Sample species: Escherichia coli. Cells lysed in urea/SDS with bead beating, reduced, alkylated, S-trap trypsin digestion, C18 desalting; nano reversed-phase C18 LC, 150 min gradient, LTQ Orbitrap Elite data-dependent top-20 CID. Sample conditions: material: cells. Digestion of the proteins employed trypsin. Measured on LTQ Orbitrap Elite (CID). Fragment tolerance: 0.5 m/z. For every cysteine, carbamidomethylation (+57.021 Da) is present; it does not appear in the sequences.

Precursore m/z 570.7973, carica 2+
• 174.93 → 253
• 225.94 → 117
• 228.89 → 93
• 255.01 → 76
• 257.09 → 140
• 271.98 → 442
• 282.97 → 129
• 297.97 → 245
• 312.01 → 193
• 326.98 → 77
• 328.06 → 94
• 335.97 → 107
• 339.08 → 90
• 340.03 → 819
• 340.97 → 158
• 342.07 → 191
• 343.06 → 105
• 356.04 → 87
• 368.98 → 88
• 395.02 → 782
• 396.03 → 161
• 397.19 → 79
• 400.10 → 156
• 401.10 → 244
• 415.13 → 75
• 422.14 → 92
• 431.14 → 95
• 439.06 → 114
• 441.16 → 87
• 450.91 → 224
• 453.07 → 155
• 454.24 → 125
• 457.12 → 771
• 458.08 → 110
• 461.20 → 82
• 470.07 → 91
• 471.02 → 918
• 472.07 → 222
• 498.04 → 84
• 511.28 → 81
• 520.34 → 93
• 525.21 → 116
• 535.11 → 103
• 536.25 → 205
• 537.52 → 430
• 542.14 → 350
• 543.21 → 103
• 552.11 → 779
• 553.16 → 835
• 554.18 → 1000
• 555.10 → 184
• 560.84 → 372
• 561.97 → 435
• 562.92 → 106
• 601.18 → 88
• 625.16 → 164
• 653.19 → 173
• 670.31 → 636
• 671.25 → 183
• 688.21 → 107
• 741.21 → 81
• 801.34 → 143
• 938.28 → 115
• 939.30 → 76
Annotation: 174.93 (y1 +R) | 271.98 (y2 +P) | 400.10 (y3 +K) | 457.12 (y4 +G) | 670.31 (y6 +VN) | 801.34 (y7 +M) | 401.10 (y7(2+)) | 340.03 (b3 +(pyro)-QEV) | 471.02 (b4 +M) | 741.21 (b7 +VNG) | 255.01 (y2-NH3) | 554.18 (y5-NH3) | 653.19 (y6-NH3) | 453.07 (b4-H2O) | 552.11 (b5-H2O) | 312.01 (a3) | 561.97 (parent-H2O(2+)) | 458.08 (y4 M+1) | 472.07 (b4 M+1) | 555.10 (y5-NH3 M+1) | 671.25 (y6 M+1)
Match: (pyro)-QEVMVNGKPR (secure, 99%)
Calculated monoisotopic mass: 1139.5757 Da | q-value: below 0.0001 | Species: Escherichia coli | Neutral mass: 1139.580 Da